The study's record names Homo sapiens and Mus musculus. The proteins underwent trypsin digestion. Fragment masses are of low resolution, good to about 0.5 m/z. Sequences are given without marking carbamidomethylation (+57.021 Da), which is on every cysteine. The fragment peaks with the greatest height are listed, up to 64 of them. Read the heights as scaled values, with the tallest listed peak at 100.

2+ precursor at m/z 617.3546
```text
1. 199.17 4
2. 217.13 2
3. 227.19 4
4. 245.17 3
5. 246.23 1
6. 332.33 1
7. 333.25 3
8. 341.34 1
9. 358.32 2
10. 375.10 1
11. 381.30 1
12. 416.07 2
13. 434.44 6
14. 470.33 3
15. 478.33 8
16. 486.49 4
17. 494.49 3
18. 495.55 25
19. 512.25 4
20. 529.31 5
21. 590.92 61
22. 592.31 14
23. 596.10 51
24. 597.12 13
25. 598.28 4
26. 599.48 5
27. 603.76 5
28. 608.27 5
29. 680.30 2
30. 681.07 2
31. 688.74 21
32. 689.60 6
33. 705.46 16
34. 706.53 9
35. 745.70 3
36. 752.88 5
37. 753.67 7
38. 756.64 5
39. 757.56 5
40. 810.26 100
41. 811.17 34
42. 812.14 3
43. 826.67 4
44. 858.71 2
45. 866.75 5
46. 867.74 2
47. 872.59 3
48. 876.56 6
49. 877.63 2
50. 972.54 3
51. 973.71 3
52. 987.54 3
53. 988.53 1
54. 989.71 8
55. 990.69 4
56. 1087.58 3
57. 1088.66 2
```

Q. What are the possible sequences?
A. IMLK[Carbamyl]LNPYAK
Est. probability: 90%

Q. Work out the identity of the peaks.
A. 495.55: y8++; 705.46: y6+; 592.31: y5+; 706.53: y6+ 13C; 989.71: y8+; 478.33: y4+; 876.56: y7+; 756.64: b6+; 529.31: b4+; 990.69: y8+ 13C; 512.25: b4-NH3+; 227.19: b2-H2O+; 1087.58: b9+; 972.54: y8-NH3+; 245.17: b2+; 217.13: a2+; 358.32: b3+; 1088.66: b9+ 13C; 877.63: y7+ 13C; 381.30: y3+

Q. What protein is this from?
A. Large ribosomal subunit protein uL4 (RPL4, P36578, Homo sapiens), residues 324 to 333; number of other genes with the same peptide: 1.